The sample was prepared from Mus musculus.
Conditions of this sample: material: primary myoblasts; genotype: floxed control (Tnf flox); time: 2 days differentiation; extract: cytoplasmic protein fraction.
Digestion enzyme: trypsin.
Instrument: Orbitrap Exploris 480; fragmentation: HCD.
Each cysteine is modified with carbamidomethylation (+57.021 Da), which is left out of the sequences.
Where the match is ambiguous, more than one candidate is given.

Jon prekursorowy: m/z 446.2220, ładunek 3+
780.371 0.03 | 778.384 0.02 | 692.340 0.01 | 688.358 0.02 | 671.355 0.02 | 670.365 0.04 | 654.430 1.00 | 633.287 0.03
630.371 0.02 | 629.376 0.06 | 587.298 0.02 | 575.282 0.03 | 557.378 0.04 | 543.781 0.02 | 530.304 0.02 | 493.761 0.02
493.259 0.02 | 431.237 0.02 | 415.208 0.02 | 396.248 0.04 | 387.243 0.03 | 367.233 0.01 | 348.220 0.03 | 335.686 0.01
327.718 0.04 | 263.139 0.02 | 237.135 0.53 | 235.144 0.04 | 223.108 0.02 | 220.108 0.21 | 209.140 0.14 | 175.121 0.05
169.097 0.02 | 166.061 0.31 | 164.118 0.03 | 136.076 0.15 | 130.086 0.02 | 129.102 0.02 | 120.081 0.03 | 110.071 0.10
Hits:
  YSTSEVSHLSAR (90%)
Backbone bonds with an ion: 5 of 11
Observed mass: 1335.644 Da
Residues the ladder does not order: S4-V6, S7-A11
Interpreted peaks: imm H (110.071), imm Y (136.076), y1 (175.121), a2 (223.108), y6^2+ (335.686), y9^2+ (493.259), y9^2+ iso1 (493.761), y10^2+ (543.781), y11^2+ (587.298), y6 (670.365)